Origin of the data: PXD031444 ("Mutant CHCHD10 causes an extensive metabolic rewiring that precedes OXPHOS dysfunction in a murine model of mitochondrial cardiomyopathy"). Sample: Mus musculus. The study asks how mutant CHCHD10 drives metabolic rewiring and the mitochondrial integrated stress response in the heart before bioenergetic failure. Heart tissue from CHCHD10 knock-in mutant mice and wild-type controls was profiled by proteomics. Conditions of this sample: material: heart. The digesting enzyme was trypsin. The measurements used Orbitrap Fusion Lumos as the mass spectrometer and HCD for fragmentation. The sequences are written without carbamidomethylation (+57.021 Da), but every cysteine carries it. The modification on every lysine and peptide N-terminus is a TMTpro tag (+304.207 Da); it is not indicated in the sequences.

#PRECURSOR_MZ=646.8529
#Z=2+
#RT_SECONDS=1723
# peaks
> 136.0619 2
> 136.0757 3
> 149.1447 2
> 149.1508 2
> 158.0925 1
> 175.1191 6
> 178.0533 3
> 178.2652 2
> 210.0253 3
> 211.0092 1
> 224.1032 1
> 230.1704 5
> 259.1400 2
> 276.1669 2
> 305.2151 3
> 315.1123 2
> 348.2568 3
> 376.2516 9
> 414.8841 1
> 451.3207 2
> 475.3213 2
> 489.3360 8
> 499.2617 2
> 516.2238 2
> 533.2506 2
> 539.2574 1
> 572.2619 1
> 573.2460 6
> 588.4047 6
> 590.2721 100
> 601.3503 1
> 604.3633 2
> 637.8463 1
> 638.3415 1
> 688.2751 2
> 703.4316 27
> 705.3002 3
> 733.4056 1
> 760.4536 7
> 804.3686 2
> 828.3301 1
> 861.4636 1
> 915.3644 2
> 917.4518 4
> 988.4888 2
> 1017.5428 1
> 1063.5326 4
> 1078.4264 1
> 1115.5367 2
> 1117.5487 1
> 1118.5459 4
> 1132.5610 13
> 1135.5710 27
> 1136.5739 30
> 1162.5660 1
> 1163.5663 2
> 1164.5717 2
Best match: ALVDGPCTR (prob. 99%)
Precursor mass error: +2.6 ppm | Matched intensity: 61% | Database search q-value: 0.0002 | Observed mass: 1291.691 Da | Residues whose order the peaks leave open: P6-C7
Matched peaks: y1-NH3 (158.09), y1 (175.12), y2-NH3 (259.14), y2 (276.17), whole tag (305.22), internal GPC (315.11), a1 (348.26), b1 (376.25), b2 (489.34), y4-NH3 (516.22), y4 (533.25), y5-H2O (572.26), y5-NH3 (573.25), b3 (588.40), y5 (590.27), precursor-H2O++ (637.85), precursor-NH3++ (638.34), y6-NH3 (688.28), b4 (703.43), y6 (705.30), b5 (760.45), y7 (804.37), y8 (917.45), b7 (1017.54)